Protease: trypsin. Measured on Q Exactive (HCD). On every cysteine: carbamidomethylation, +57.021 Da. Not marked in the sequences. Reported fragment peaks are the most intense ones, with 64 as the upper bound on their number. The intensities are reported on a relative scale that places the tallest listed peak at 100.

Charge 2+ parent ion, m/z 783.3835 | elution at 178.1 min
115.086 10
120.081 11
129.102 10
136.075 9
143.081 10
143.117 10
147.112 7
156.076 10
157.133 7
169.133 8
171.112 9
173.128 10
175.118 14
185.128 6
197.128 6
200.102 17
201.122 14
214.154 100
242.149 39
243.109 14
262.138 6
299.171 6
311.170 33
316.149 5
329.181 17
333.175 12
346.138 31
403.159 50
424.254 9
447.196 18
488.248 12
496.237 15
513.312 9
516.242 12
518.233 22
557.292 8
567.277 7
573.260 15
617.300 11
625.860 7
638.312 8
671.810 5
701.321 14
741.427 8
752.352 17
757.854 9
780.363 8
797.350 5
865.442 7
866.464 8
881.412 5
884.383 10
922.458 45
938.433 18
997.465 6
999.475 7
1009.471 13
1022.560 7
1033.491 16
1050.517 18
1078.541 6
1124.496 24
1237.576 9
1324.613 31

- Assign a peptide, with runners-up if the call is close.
  (-17.03)-QYAGLQGLNAAYADK, high, 99%

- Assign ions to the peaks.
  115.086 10 none
120.081 11 none
129.102 10 y1-H2O
136.075 9 immonium Y
143.081 10 none
143.117 10 none
147.112 7 y1
156.076 10 none
157.133 7 none
169.133 8 none
171.112 9 none
173.128 10 none
175.118 14 none
185.128 6 none
197.128 6 none
200.102 17 none
201.122 14 none
214.154 100 none
242.149 39 internal-AGL
243.109 14 none
262.138 6 y2
299.171 6 internal-GLQ
311.170 33 none
316.149 5 y3-NH3
329.181 17 none
333.175 12 y3
346.138 31 b3
403.159 50 b4
424.254 9 none
447.196 18 none
488.248 12 a5
496.237 15 y4
513.312 9 none
516.242 12 b5
518.233 22 none
557.292 8 none
567.277 7 y5
573.260 15 none
617.300 11 none
625.860 7 none
638.312 8 y6
671.810 5 none
701.321 14 b7
741.427 8 none
752.352 17 y7
757.854 9 none
780.363 8 none
797.350 5 none
865.442 7 y8
866.464 8 none
881.412 5 none
884.383 10 none
922.458 45 y9
938.433 18 none
997.465 6 none
999.475 7 b10
1009.471 13 none
1022.560 7 none
1033.491 16 y10-NH3
1050.517 18 y10
1078.541 6 none
1124.496 24 none
1237.576 9 none
1324.613 31 none

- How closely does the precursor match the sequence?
  Theoretical m/z 783.3834; mass error +0.2 ppm.

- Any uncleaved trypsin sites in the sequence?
  There are none.